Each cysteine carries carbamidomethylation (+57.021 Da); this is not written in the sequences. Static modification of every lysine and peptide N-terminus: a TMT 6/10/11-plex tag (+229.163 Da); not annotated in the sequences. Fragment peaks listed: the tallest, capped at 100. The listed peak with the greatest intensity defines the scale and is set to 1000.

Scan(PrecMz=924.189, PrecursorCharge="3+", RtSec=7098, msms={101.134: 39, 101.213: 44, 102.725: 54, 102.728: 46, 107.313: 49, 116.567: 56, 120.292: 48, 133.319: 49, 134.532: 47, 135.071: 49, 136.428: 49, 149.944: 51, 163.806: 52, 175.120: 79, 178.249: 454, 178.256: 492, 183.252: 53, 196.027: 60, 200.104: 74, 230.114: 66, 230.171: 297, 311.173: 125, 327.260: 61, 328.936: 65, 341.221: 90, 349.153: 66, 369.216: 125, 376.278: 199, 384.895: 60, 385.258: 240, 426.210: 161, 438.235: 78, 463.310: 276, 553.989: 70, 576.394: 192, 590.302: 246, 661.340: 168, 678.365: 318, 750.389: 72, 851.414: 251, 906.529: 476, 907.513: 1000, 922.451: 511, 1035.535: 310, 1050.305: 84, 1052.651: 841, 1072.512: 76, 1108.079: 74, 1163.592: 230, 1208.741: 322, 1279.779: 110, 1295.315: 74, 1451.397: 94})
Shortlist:
- SGTDAW(+3.99)AIQVTQAGVPTGLVSIPLR - 40%
Matched peaks:
  1052.651 y10
  922.451 b7
  1208.741 y12
  1035.535 b8
  230.171 whole tag
  851.414 b6
  590.302 b4
  385.258 y3
  1163.592 b9
  661.340 b5
  369.216 internal PTGL
  1279.779 y13
  341.221 internal IQV
  175.120 y1

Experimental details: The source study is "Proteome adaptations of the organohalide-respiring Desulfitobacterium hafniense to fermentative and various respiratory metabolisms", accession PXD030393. Origin (species): Desulfitobacterium hafniense DCB-2. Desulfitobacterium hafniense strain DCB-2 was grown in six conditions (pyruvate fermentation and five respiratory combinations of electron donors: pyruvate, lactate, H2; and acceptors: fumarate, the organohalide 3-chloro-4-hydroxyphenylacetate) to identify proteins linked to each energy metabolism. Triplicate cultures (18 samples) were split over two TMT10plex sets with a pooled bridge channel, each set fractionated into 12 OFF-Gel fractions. Proteins were proteolysed with trypsin. How were the spectra acquired? On Orbitrap Fusion Lumos, using HCD.